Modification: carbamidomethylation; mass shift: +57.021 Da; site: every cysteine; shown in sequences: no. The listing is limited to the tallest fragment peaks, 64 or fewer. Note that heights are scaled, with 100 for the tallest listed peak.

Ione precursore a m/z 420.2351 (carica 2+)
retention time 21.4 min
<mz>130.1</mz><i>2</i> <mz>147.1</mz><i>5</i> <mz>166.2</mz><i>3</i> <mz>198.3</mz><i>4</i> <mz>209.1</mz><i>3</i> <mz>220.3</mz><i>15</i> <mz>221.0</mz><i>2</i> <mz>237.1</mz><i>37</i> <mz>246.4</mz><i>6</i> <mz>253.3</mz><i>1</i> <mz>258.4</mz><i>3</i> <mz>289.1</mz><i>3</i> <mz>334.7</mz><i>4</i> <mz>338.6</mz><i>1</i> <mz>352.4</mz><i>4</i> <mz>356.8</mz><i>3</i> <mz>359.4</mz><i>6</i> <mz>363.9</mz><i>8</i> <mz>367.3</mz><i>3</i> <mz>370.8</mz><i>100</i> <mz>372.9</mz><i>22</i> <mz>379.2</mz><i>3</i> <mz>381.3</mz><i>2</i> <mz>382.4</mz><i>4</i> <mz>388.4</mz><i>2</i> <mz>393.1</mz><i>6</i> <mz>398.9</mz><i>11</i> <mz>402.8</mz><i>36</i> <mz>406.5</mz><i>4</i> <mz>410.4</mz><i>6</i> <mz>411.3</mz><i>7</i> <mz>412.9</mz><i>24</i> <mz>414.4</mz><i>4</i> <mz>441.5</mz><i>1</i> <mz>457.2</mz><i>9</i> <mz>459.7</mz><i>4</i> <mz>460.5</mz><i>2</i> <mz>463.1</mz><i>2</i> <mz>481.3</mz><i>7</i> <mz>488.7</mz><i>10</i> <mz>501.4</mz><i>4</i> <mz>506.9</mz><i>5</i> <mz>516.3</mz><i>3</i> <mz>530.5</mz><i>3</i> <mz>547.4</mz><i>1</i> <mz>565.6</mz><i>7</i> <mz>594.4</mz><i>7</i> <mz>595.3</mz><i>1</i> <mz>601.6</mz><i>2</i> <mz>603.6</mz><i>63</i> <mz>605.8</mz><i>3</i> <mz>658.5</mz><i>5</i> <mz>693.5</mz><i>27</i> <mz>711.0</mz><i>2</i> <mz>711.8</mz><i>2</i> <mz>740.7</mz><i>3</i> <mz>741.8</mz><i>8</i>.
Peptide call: VHDELVK
P(correct): 0.99
Modifications: none; Elemental formula: C37H62N10O12; Calculated monoisotopic mass: 838.4549 Da; Share of listed intensity explained: 55%; Backbone bonds with an ion: 6 of 6; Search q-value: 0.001; Measured neutral mass: 838.456 Da; Peptide ends: one end was not made by the enzyme; Stretches of unproven order: none
Explained peaks: 147.1 y1, 220.3 b2-NH3, 237.1 b2, 246.4 y2, 352.4 b3, 359.4 y3, 370.8 y6++, 481.3 b4, 488.7 y4, 594.4 b5, 595.3 b5 13C, 603.6 y5, 693.5 b6

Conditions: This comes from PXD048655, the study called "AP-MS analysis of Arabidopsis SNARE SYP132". Sample: Arabidopsis thaliana. Sample conditions: material: plasma membrane fraction, GFP-trap co-immunoprecipitate. The protease here was trypsin. Spectra were recorded on LTQ Orbitrap Elite using CID fragmentation. Fragment m/z values are accurate only to about 0.5.